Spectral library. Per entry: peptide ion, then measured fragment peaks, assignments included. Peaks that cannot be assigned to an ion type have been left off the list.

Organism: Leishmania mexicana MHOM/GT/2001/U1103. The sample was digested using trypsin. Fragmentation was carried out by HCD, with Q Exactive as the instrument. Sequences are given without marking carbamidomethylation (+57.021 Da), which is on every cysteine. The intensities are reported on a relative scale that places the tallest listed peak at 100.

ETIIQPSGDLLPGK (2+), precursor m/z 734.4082
185.092 8 PS internal
199.180 15 II-28 internal
203.102 8 a2
204.134 22 y2
213.087 52 b2-18
227.175 4 II internal
231.098 24 b2
242.151 5 IQ internal
260.087 7 SGD internal
286.140 3 GDL internal
301.187 100 y3
326.171 70 b3-18
344.182 34 b3
357.140 45 PSGD internal
373.170 3 SGDL internal
399.223 5 GDLL internal
414.272 13 y4
470.226 30 PSGDL internal
527.353 5 y5
583.309 36 PSGDLL internal
699.408 4 y7
883.485 44 y9
993.537 6 y10-18
994.526 14 y10-17
Reliability: 99%

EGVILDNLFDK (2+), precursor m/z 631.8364
187.072 93 b2
258.145 13 a3
262.140 52 y2
268.129 13 b3-18
286.140 40 b3
343.160 100 LDN internal
381.212 17 b4-18
409.208 91 y3
456.244 33 ILDN internal
522.293 15 y4
636.331 41 y5
751.362 70 y6
864.447 94 y7
977.535 58 y8
Reliability: 99%